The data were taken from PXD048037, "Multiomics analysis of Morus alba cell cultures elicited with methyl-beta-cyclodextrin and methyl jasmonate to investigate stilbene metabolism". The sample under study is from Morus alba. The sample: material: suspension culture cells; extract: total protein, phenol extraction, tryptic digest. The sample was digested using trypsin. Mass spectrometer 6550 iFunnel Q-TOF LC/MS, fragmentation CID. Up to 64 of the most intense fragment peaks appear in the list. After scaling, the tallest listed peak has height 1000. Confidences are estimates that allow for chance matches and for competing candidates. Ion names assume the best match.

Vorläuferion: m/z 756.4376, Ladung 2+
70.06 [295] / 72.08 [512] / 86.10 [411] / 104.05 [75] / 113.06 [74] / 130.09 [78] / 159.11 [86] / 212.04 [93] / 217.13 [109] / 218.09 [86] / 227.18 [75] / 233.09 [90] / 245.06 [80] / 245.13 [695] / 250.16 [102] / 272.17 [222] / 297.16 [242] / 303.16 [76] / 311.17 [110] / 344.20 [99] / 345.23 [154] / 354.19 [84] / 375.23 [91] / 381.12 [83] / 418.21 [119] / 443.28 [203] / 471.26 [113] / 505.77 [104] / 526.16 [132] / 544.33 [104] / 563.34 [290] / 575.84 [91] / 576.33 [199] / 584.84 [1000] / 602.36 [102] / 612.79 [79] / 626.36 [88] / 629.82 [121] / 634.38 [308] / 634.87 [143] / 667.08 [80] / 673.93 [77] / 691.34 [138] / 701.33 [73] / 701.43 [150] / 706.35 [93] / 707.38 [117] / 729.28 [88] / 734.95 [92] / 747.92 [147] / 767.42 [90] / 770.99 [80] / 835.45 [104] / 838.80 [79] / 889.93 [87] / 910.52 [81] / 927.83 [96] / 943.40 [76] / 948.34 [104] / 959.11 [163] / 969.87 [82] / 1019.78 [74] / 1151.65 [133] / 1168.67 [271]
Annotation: no assignments
Matches: not identified
Observed mass: 1510.861 Da